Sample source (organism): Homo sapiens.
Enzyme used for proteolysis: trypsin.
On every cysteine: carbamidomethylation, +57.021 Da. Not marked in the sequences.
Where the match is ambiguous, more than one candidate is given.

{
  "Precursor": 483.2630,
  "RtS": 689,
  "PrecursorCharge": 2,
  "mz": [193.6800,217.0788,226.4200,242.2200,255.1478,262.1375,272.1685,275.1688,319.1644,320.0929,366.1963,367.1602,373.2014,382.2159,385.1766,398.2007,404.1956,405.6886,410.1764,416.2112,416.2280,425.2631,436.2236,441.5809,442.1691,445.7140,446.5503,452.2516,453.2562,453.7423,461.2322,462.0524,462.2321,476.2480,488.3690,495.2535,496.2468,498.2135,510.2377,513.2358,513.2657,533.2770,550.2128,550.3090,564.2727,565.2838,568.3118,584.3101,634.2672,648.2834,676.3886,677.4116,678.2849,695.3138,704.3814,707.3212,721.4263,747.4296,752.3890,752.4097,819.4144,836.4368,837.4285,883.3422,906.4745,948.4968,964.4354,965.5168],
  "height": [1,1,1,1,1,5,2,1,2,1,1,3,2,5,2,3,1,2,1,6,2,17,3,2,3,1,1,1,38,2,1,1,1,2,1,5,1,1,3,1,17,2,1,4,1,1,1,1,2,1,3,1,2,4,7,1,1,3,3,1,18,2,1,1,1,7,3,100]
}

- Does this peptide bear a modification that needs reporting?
  No, nothing to report.

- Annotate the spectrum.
  965.52 [p] | 453.26 [b5] | 819.41 [b9] | 425.26 [a5] | 513.27 [y5] | 704.38 [b8] | 416.21 [y4] | 262.14 [y2] | 495.25 [y5-H2O] | 382.22 [b4] | 550.31 [b6] | 398.20 [y4-H2O] | 752.39 [y8] | 367.16 [int PPGD] | 436.22 [b5-NH3] | 676.39 [a8] | 319.16 [y3] | 533.28 [b6-NH3] | 584.31 [y6] | 496.25 [y5-NH3]

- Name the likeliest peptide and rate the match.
  1. RGPAAPPGDK (very strong)

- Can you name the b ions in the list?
  b4, b5, b6, b8 and b9.

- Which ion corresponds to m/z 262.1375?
  m/z 262.1375: y2, the last 2 residues (DK), charge 1+.

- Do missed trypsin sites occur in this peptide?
  Missed sites: 1, after R1.

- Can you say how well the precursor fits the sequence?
  Theoretical m/z = 483.2618, thus error = +2.5 ppm.